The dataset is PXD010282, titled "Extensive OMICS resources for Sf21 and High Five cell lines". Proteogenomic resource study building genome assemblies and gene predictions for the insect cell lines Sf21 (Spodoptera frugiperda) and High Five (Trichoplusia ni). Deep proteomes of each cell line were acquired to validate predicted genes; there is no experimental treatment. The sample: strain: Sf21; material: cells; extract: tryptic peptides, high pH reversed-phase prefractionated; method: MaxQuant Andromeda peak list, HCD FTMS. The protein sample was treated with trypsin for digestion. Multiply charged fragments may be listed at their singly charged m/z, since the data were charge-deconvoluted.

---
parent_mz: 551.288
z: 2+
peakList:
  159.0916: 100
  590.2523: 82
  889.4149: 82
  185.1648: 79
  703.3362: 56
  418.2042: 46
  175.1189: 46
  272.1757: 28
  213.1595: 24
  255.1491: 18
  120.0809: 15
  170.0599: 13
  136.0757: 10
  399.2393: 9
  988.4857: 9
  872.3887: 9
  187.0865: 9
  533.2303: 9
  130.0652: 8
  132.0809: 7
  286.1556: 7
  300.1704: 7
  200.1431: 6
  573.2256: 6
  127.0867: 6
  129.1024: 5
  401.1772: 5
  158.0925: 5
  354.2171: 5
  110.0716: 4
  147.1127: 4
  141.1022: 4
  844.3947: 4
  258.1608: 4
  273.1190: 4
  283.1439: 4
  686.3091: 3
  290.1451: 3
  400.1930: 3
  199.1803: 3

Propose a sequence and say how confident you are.
IVWLGDQDR [0.99]

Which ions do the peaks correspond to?
mz,ion
175.1189,y1
290.1451,y2
418.2042,y3
533.2303,y4
590.2523,y5
703.3362,y6
889.4149,y7
988.4857,y8
213.1595,b2
399.2393,b3
158.0925,y1-NH3
273.1190,y2-NH3
400.1930,y3-H2O
401.1772,y3-NH3
573.2256,y5-NH3
686.3091,y6-NH3
872.3887,y7-NH3
185.1648,a2
258.1608,int(VW-CO)
272.1757,int(WL-CO)
286.1556,int(VW)
300.1704,int(WL)
159.0916,immonium W

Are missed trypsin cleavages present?
None present.

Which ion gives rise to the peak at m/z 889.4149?
The ion at m/z 889.4149 is y7, corresponding to the last 7 residues (WLGDQDR), charge 1+.